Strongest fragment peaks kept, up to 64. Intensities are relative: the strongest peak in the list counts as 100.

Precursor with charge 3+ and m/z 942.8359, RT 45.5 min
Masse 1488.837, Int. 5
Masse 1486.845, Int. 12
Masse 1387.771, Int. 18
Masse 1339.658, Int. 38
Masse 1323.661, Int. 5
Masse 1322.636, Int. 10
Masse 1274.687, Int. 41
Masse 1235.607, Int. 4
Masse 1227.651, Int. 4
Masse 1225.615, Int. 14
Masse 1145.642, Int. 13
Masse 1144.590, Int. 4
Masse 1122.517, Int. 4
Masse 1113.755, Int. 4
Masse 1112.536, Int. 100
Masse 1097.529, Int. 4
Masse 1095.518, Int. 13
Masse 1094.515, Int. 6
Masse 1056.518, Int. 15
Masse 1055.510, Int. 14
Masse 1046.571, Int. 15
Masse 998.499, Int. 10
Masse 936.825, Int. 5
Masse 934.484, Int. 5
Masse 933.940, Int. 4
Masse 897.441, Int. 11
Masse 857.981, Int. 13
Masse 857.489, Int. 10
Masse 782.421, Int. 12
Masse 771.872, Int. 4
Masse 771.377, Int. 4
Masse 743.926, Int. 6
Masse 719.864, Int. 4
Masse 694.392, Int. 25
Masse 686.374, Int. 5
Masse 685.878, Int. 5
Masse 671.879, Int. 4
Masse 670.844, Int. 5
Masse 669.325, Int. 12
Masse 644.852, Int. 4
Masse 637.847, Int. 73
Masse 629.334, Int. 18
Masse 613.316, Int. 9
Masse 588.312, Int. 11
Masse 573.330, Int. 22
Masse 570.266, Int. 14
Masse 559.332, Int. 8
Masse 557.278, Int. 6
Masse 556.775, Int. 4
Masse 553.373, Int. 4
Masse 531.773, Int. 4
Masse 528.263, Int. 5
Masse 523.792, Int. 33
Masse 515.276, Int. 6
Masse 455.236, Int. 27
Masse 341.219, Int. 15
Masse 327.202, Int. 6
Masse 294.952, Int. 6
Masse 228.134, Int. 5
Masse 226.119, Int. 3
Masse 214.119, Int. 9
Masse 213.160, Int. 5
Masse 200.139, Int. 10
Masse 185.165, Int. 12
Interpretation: VLQVLHQNNVELVNIGGTDIVDGNHK at M+1
Est. probability: 90%
Next best: -
Mods: none | Chemical formula: C122H201N37O40 | Monoisotopic mass: 2824.4832 Da | Matched intensity: 87% | Cleavages seen: 17 of 25 | Protein's organism: Homo sapiens
Fragment assignments: 185.165 a2, 200.139 int QV-CO, 213.160 b2, 214.119 int NV, 228.134 int QV, 327.202 int LVN, 341.219 b3, 455.236 y4, 515.276 b9-NH3^2+, 523.792 b9^2+, 528.263 y10^2+, 553.373 b5, 556.775 y11^2+, 557.278 y11^2+ 13C, 570.266 y5, 573.330 b10^2+, 613.316 y12^2+, 629.334 b11-NH3^2+, 637.847 b11^2+, 669.325 y6, 685.878 b12-NH3^2+, 686.374 b12-NH3^2+ 13C, 694.392 b12^2+, 719.864 y14^2+, 743.926 b13^2+, 782.421 y7, 857.489 b15^2+, 897.441 y8, 936.825 p-NH3^3+, 998.499 y9, 1046.571 b9, 1055.510 y10, 1056.518 y10 13C, 1094.515 y11-H2O, 1095.518 y11-NH3, 1112.536 y11, 1145.642 b10, 1225.615 y12, 1274.687 b11, 1322.636 y13-NH3, 1339.658 y13, 1387.771 b12, 1486.845 b13

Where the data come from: Source organism: Homo sapiens. Digestion of the proteins employed trypsin. The peptide ions were fragmented by HCD.